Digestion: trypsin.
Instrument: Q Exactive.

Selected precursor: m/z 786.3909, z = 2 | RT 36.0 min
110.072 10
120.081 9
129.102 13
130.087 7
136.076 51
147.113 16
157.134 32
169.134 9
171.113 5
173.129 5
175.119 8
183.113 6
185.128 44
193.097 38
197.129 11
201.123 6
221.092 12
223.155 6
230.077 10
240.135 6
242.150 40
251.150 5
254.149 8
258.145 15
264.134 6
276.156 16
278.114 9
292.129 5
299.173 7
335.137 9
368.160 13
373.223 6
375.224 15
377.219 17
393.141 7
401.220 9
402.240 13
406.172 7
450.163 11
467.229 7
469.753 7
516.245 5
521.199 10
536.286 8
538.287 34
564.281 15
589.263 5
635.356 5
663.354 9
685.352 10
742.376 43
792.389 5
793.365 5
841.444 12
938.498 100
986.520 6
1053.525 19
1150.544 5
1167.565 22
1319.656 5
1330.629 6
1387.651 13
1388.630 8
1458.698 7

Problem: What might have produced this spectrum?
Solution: IAGYNDPVGFYVEK (0.99)

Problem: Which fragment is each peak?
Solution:
147.11 → y1
276.16 → y2
375.22 → y3
538.29 → y4
685.35 → y5
742.38 → y6
841.44 → y7
938.50 → y8
469.75 → y8²⁺
1053.53 → y9
1167.57 → y10
1330.63 → y11
1387.65 → y12
1458.70 → y13
185.13 → b2
242.15 → b3
129.10 → y1-H2O
130.09 → y1-NH3
258.15 → y2-H2O
1150.54 → y10-NH3
157.13 → a2
169.13 → internal PV-CO
193.10 → internal GY-CO
197.13 → internal PV
221.09 → internal GY
230.08 → internal ND
254.15 → internal PVG
278.11 → internal YN
292.13 → internal AGY
335.14 → internal GYN
368.16 → internal GFY
393.14 → internal YND
401.22 → internal PVGF
406.17 → internal AGYN
450.16 → internal GYND
467.23 → internal VGFY
564.28 → internal PVGFY
663.35 → internal PVGFYV
120.08 → imm. F
136.08 → imm. Y

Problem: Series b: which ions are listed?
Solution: b2 and b3.

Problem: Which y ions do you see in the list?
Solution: y1, y2, y3, y4, y5, y6, y7, y8, y9, y10, y11, y12 and y13.